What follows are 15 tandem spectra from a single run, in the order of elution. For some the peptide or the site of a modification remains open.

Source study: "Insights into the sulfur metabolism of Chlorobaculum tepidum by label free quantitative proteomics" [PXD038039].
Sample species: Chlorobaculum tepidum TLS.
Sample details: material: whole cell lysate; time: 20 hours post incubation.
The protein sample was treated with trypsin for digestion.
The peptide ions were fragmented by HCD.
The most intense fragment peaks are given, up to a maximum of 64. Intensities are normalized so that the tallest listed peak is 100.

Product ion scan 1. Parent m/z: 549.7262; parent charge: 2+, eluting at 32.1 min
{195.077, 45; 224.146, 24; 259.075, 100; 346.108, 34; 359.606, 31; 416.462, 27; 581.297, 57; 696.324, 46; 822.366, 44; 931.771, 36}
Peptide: (-17.03)-QM(+15.99)SGDSTM(+15.99)VK (fairly confident)
Interpreted peaks: [(195.077, "b2-64"), (259.075, "b2"), (346.108, "b3"), (581.297, "y5"), (696.324, "y6"), (822.366, "y8-18")]

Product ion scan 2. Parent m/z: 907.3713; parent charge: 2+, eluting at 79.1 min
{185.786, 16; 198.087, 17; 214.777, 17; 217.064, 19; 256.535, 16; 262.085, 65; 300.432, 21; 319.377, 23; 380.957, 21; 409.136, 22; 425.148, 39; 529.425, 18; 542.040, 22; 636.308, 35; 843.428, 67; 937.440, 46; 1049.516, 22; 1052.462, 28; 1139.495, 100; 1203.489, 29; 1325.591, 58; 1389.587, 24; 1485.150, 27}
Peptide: M(+15.99)NYSVSDTAEYGGM(+15.99)TR (tentative)
Interpreted peaks: [(198.087, "b2-64"), (262.085, "b2"), (425.148, "b3"), (636.308, "y6-64"), (937.440, "y9-64"), (1052.462, "y10-64"), (1139.495, "y11-64"), (1203.489, "y11"), (1325.591, "y13-64"), (1389.587, "y13")]

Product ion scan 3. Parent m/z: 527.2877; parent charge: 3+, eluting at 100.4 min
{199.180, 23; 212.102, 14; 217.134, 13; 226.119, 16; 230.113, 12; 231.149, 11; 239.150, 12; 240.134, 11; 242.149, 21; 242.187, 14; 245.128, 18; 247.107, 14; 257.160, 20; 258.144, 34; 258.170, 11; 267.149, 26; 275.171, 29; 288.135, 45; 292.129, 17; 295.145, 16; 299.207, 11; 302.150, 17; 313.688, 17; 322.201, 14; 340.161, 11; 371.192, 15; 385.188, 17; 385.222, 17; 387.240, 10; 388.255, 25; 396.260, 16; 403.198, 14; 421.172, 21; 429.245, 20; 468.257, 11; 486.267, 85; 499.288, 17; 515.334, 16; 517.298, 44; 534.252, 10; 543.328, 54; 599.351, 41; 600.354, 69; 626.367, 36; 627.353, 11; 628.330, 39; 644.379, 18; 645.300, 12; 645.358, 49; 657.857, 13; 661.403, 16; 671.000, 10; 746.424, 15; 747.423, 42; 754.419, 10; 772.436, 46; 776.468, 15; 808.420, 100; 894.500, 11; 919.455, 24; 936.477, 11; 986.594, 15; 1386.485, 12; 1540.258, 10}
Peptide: KLGPFTQYQELQK (confident)
Interpreted peaks: [(212.102, "internal-TQ-18"), (217.134, "internal-PF-28"), (230.113, "internal-TQ"), (242.149, "internal-LQ"), (242.187, "b2"), (245.128, "internal-PF"), (257.160, "y2-18"), (258.144, "y2-17"), (275.171, "y2"), (292.129, "internal-QY"), (299.207, "b3"), (302.150, "internal-GPF"), (313.688, "b6-18^2"), (371.192, "internal-QEL"), (388.255, "y3"), (396.260, "b4"), (403.198, "internal-GPFT"), (421.172, "internal-YQE"), (468.257, "b8^2"), (499.288, "y4-18"), (515.334, "a5"), (517.298, "y4"), (534.252, "internal-YQEL"), (543.328, "b5"), (626.367, "b6-18"), (627.353, "b6-17"), (628.330, "y5-17"), (644.379, "b6"), (645.358, "y5"), (754.419, "b7-18"), (772.436, "b7"), (808.420, "y6"), (919.455, "y7-17"), (936.477, "y7")]
Looks chimeric with: GTFFIGPNAK (2+, m/z 526.28): y4 429.245, y5 486.267, y6 599.351, y7 746.424

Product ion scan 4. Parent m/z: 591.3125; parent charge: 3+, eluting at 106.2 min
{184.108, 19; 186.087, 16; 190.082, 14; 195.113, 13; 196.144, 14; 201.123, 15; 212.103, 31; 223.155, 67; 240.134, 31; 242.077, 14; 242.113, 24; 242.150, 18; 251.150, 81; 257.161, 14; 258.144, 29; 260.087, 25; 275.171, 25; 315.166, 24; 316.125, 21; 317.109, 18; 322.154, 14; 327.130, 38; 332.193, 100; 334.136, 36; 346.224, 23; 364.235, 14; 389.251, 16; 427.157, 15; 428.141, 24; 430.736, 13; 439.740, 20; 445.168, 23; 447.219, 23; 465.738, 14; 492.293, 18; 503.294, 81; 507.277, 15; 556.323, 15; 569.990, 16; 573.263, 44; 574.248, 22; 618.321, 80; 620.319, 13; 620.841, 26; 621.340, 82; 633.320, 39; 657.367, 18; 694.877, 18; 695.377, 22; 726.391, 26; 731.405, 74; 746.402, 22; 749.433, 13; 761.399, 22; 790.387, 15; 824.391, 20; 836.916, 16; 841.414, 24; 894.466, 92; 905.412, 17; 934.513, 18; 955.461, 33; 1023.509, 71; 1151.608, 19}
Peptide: HLLQEKEYIDNTIR (fairly confident)
Interpreted peaks: [(223.155, "a2"), (240.134, "internal-EK-18"), (242.150, "internal-LQ"), (251.150, "b2"), (258.144, "internal-EK"), (346.224, "b3-18"), (364.235, "b3"), (389.251, "y3"), (430.736, "b7-18^2"), (439.740, "b7^2"), (492.293, "b4"), (503.294, "y4"), (618.321, "y5"), (621.340, "b5"), (731.405, "y6"), (749.433, "b6"), (761.399, "y12^2"), (894.466, "y7"), (1023.509, "y8"), (1151.608, "y9")]

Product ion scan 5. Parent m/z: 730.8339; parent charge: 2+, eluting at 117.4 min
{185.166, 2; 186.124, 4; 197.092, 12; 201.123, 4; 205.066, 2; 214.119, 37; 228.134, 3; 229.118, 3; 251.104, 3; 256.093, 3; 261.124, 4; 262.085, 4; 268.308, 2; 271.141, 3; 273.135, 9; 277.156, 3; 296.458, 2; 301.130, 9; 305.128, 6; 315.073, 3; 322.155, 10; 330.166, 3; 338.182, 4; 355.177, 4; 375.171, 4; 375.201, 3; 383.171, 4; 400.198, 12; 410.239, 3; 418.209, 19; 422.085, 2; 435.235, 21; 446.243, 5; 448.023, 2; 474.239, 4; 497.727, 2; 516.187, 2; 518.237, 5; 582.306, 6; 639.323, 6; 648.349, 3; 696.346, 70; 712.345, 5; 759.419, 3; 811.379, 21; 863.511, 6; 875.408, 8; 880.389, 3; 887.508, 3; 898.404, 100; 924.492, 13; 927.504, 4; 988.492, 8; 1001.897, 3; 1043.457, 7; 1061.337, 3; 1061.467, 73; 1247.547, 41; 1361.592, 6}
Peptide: VNWYSDGGFPYR (confident)
Interpreted peaks: [(186.124, "a2"), (197.092, "b2-17"), (214.119, "b2"), (251.104, "internal-YS"), (261.124, "internal-PY"), (273.135, "internal-NW-28"), (301.130, "internal-NW"), (338.182, "y2"), (383.171, "b3-17"), (400.198, "b3"), (418.209, "y3-17"), (435.235, "y3"), (582.306, "y4"), (639.323, "y5"), (696.346, "y6"), (811.379, "y7"), (880.389, "y8-18"), (898.404, "y8"), (1043.457, "y9-18"), (1061.467, "y9"), (1247.547, "y10"), (1361.592, "y11")]
Looks chimeric with: LGGM(+15.99)VLYGIM(+15.99)GYR (2+, m/z 731.37): b3 228.134, b4 375.171, b5 474.239, y6 712.345, y7 875.408, y8 988.492

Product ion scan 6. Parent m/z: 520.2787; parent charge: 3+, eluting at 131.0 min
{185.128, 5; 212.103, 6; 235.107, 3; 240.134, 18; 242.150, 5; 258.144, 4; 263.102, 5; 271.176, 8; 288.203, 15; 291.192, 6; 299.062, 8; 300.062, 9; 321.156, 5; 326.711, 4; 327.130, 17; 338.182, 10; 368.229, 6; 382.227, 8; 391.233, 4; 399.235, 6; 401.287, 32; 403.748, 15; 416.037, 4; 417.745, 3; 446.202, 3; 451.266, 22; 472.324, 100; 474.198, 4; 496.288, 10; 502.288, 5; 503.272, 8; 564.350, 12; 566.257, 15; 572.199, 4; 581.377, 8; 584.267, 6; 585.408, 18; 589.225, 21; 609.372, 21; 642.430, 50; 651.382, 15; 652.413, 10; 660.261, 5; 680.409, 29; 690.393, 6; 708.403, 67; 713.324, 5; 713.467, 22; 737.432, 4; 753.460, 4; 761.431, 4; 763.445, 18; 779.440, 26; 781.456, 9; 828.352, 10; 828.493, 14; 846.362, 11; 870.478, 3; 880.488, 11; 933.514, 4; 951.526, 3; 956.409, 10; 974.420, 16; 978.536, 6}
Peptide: EKPNDFDAGLALLR (confident)
Interpreted peaks: [(185.128, "internal-LA"), (212.103, "internal-PN"), (235.107, "internal-DF-28"), (240.134, "b2-18"), (242.150, "internal-AGL"), (258.144, "b2"), (263.102, "internal-DF"), (271.176, "y2-17"), (288.203, "y2"), (327.130, "internal-PND"), (401.287, "y3"), (472.324, "y4"), (474.198, "internal-PNDF"), (566.257, "b5-18"), (584.267, "b5"), (585.408, "y5"), (589.225, "internal-PNDFD"), (642.430, "y6"), (660.261, "internal-PNDFDA"), (713.324, "b6-18"), (713.467, "y7"), (828.352, "b7-18"), (828.493, "y8"), (846.362, "b7"), (956.409, "b9-18"), (974.420, "b9")]
Looks chimeric with: LREPLATAGSLLYR (3+, m/z 520.63): y2 338.182, b3 399.235, y3 451.266, b4 496.288, y4 564.350, b5 609.372, y5 651.382, b6 680.409, y6 708.403, y7 779.440, b7 781.456, y8 880.488, y9 951.526

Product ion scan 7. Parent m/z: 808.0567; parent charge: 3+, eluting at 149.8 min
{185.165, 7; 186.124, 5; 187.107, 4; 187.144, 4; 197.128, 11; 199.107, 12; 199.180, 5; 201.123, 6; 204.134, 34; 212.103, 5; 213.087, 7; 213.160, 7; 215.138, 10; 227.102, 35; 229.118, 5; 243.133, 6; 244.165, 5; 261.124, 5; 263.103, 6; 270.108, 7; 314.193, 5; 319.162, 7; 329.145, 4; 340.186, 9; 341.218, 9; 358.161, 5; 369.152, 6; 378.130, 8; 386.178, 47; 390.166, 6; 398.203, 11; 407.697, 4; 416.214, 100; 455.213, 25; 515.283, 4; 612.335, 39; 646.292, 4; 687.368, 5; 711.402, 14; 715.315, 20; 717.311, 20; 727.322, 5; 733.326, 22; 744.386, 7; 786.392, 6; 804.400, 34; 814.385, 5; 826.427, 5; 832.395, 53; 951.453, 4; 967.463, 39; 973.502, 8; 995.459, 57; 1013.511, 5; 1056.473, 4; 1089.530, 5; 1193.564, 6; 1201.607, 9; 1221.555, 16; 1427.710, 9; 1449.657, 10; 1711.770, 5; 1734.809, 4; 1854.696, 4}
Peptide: RNDPYSVYPELDFDVPVPDGK (confident)
Interpreted peaks: [(186.124, "y2-18"), (187.107, "y2-17"), (197.128, "internal-VP"), (199.107, "internal-PE-28"), (201.123, "internal-LD-28"), (204.134, "y2"), (213.087, "internal-DP"), (215.138, "internal-EL-28"), (227.102, "internal-PE"), (229.118, "internal-LD"), (243.133, "internal-EL"), (261.124, "internal-PY"), (263.103, "internal-DF"), (270.108, "internal-PDG"), (319.162, "y3"), (340.186, "internal-PEL"), (358.161, "b6-18^2"), (369.152, "b3-17"), (378.130, "internal-DFD"), (386.178, "b3"), (390.166, "internal-YPE"), (398.203, "y4-18"), (407.697, "b7-18^2"), (416.214, "y4"), (455.213, "internal-PELD"), (515.283, "y5"), (612.335, "y6"), (646.292, "b5"), (711.402, "y7"), (715.315, "b6-18"), (717.311, "internal-PELDFD"), (733.326, "b6"), (804.400, "a7"), (814.385, "b7-18"), (826.427, "y8"), (832.395, "b7"), (967.463, "a8"), (973.502, "y9"), (995.459, "b8"), (1193.564, "a10"), (1201.607, "y11"), (1221.555, "b10"), (1427.710, "y13"), (1449.657, "b12"), (1711.770, "b14")]

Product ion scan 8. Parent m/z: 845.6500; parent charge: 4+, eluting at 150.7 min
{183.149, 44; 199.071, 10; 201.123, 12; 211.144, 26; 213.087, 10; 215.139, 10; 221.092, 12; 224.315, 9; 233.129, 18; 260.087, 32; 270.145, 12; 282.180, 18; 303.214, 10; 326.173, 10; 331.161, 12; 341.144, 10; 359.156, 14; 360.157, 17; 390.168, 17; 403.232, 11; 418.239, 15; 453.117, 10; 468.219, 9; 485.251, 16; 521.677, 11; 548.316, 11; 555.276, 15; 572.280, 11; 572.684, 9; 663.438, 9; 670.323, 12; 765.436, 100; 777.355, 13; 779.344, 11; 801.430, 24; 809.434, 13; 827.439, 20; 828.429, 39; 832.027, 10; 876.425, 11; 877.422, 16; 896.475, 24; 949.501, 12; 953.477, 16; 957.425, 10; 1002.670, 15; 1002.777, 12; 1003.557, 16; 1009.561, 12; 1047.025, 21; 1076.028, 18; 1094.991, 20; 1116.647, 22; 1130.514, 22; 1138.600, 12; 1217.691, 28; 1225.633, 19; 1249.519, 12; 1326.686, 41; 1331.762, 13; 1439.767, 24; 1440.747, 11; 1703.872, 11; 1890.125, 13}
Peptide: YGGSQYVDSTATGPYETYLTSELMPHIDRK (fairly confident)
Interpreted peaks: [(221.092, "b2"), (303.214, "y2"), (331.161, "internal-TATG"), (390.168, "internal-PYE"), (418.239, "y3"), (765.436, "y6"), (896.475, "y7"), (1009.561, "y8"), (1047.025, "y17^2"), (1138.600, "y9"), (1225.633, "y10"), (1326.686, "y11"), (1439.767, "y12"), (1703.872, "y14")]

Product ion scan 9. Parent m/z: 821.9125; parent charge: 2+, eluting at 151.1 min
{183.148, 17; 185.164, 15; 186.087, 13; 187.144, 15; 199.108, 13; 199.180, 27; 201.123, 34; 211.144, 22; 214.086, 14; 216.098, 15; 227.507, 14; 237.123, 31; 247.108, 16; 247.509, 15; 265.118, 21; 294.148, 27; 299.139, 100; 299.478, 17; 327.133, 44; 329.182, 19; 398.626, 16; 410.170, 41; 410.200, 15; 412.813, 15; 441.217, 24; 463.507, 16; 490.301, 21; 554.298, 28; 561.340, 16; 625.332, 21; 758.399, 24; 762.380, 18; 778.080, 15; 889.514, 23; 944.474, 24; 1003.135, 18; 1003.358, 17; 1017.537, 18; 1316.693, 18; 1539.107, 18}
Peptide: YYTYVNTLALFM(+15.99)K (fairly confident)
Interpreted peaks: [(294.148, "y2"), (299.139, "a2"), (327.133, "b2"), (329.182, "internal-NTL"), (410.170, "b3-18"), (441.217, "y3"), (490.301, "y4-64"), (554.298, "y4"), (561.340, "y5-64"), (625.332, "y5"), (889.514, "y8-64"), (1316.693, "y11")]

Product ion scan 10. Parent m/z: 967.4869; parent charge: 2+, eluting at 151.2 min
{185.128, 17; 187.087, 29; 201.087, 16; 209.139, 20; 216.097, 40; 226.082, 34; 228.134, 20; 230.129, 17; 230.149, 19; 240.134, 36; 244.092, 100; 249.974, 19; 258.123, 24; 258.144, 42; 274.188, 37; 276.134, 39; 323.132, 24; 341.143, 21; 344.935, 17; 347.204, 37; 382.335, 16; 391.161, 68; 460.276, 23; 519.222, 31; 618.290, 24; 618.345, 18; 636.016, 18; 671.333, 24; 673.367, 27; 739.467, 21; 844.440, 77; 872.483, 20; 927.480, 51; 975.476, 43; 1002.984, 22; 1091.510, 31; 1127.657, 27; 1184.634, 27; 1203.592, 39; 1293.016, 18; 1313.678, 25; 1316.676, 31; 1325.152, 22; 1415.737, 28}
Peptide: NEFQVIIDMPEGTALEK (confident)
Interpreted peaks: [(185.128, "internal-AL"), (216.097, "a2"), (226.082, "b2-18"), (228.134, "internal-QV"), (244.092, "b2"), (258.144, "y2-18"), (276.134, "internal-FQ"), (391.161, "b3"), (460.276, "y4"), (519.222, "b4"), (618.290, "b5"), (618.345, "y6"), (975.476, "y9"), (1203.592, "y11"), (1316.676, "y12"), (1415.737, "y13")]

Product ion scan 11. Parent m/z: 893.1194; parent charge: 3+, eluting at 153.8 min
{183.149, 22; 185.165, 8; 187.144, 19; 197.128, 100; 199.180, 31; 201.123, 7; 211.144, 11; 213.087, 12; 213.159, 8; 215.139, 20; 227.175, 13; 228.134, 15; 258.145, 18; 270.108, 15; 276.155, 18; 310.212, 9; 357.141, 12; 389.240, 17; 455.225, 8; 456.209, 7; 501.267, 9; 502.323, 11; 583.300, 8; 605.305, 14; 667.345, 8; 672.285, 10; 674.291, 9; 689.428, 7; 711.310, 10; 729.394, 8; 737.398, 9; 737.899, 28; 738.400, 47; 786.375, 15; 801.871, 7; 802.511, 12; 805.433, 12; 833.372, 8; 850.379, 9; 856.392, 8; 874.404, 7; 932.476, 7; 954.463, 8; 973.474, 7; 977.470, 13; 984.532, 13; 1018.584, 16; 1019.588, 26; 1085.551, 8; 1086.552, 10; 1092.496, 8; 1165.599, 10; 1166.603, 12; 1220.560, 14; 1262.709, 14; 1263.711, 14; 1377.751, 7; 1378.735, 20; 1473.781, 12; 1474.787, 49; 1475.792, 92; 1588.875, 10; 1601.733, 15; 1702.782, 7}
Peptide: LISGSAVALVTPFHQDGSIDFEAM(+15.99)R (tentative)
Interpreted peaks: [(199.180, "a2"), (227.175, "b2"), (605.305, "y5-64"), (711.310, "y12^2"), (833.372, "y14^2"), (977.470, "y9-64"), (1092.496, "y10-64"), (1220.560, "y11-64"), (1601.733, "y14-64"), (1702.782, "y15-64")]

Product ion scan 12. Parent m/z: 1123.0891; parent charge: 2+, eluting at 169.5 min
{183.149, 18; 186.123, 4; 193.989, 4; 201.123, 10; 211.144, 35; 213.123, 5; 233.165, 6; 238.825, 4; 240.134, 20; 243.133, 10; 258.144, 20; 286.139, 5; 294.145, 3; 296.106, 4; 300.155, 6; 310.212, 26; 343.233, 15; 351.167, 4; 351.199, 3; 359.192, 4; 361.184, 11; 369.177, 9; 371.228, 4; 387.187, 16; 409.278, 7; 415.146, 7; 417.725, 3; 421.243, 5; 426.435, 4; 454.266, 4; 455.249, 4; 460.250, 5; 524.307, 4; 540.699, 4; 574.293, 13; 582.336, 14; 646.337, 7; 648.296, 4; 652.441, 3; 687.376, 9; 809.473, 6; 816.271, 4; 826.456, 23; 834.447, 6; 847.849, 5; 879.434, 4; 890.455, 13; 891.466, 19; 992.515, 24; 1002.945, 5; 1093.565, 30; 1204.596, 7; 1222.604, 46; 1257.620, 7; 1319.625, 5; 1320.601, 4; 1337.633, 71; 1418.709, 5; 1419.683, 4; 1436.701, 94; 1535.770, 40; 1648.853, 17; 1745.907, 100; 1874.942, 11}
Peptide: LSGLEPLVVDETTGFINVGER (confident)
Interpreted peaks: [(183.149, "internal-PL-28"), (201.123, "b2"), (211.144, "internal-PL"), (240.134, "b3-18"), (243.133, "internal-LE"), (258.144, "b3"), (286.139, "internal-VGE"), (300.155, "internal-GLE"), (310.212, "internal-PLV"), (343.233, "a4"), (361.184, "y3"), (371.228, "b4"), (387.187, "internal-SGLE"), (409.278, "internal-PLVV"), (460.250, "y4"), (524.307, "internal-PLVVD"), (574.293, "y5"), (687.376, "y6"), (809.473, "b8"), (834.447, "y7"), (891.466, "y8"), (992.515, "y9"), (1093.565, "y10"), (1204.596, "y11-18"), (1222.604, "y11"), (1319.625, "y12-18"), (1320.601, "y12-17"), (1337.633, "y12"), (1419.683, "y13-17"), (1436.701, "y13"), (1535.770, "y14"), (1648.853, "y15"), (1745.907, "y16"), (1874.942, "y17")]

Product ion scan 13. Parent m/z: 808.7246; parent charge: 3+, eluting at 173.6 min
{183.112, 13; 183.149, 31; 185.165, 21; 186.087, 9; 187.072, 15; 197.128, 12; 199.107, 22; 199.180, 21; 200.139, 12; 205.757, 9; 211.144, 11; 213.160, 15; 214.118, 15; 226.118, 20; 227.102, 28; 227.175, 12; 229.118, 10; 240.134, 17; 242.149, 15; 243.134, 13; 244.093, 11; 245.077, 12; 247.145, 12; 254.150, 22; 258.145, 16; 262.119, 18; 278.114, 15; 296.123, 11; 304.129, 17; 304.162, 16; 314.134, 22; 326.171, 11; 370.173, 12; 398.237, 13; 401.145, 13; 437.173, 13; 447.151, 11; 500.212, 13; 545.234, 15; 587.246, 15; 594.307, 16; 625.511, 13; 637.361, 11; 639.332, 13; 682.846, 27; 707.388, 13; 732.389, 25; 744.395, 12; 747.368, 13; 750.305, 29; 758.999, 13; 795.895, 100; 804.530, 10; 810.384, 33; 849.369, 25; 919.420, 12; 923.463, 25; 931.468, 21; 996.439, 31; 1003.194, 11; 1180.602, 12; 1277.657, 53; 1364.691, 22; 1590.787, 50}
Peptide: EGYNVGTLPESPEKLFEMLDR (fairly confident)
Interpreted peaks: [(187.072, "b2"), (240.134, "internal-VGT-18"), (258.145, "internal-VGT"), (296.123, "internal-PES-18"), (314.134, "internal-PES"), (447.151, "b4-17"), (545.234, "b5-18"), (639.332, "y10^2"), (682.846, "y11^2"), (744.395, "internal-PEKLFE"), (747.368, "y12^2"), (795.895, "y13^2"), (810.384, "y6"), (923.463, "y7"), (1180.602, "y9"), (1277.657, "y10"), (1364.691, "y11"), (1590.787, "y13")]

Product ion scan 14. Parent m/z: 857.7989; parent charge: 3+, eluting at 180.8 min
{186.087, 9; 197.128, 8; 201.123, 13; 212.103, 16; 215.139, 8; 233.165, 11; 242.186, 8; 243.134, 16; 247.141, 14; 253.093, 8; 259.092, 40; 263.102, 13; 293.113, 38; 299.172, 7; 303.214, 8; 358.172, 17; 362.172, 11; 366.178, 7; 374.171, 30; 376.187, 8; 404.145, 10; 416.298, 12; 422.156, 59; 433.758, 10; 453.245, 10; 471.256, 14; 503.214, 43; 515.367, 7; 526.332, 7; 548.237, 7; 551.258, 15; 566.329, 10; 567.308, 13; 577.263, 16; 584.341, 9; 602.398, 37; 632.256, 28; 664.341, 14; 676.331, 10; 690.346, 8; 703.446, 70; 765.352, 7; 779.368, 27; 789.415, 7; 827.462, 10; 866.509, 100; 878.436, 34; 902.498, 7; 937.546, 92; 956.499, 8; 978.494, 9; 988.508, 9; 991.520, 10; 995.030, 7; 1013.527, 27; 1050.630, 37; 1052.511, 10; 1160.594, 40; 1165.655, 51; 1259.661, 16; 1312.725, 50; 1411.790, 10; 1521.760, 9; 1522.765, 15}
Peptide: TAGQLLKDEGFVFDLAYTSVLKR (confident)
Interpreted peaks: [(186.087, "internal-GQ"), (212.103, "b3-18"), (242.186, "internal-LK"), (263.102, "internal-FD"), (299.172, "internal-GQL"), (303.214, "y2"), (358.172, "b4"), (362.172, "internal-VFD"), (376.187, "internal-FDL"), (416.298, "y3"), (433.758, "y7^2"), (453.245, "b5-18"), (471.256, "b5"), (515.367, "y4"), (566.329, "b6-18"), (567.308, "b6-17"), (584.341, "b6"), (602.398, "y5"), (703.446, "y6"), (827.462, "b8"), (866.509, "y7"), (937.546, "y8"), (956.499, "b9"), (1013.527, "b10"), (1050.630, "y9"), (1160.594, "b11"), (1165.655, "y10"), (1259.661, "b12"), (1312.725, "y11"), (1411.790, "y12"), (1521.760, "b14"), (1522.765, "b14+i")]

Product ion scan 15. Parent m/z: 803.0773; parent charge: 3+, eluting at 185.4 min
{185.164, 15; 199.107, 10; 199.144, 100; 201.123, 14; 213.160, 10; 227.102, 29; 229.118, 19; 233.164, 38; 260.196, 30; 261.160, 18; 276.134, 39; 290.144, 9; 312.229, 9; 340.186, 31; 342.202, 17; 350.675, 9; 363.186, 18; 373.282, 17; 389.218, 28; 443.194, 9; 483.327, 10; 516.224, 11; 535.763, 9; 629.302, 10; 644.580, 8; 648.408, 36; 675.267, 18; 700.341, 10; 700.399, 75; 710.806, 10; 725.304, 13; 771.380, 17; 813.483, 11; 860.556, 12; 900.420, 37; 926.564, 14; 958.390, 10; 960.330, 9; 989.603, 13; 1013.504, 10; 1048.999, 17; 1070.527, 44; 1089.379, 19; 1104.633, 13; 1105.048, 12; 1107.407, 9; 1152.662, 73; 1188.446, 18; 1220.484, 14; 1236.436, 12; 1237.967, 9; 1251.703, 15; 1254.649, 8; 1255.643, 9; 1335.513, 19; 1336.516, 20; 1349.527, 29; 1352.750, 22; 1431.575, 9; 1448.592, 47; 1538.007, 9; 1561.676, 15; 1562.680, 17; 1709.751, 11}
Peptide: VVLFNDDDHTFDEVIFQIIK (confident)
Interpreted peaks: [(199.144, "b2"), (260.196, "y2"), (312.229, "b3"), (342.202, "internal-EVI"), (373.282, "y3"), (389.218, "internal-IFQ"), (483.327, "y4-18"), (648.408, "y5"), (860.556, "y7"), (900.420, "b8-18"), (989.603, "y8"), (1104.633, "y9"), (1105.048, "y18^2"), (1251.703, "y10"), (1352.750, "y11")]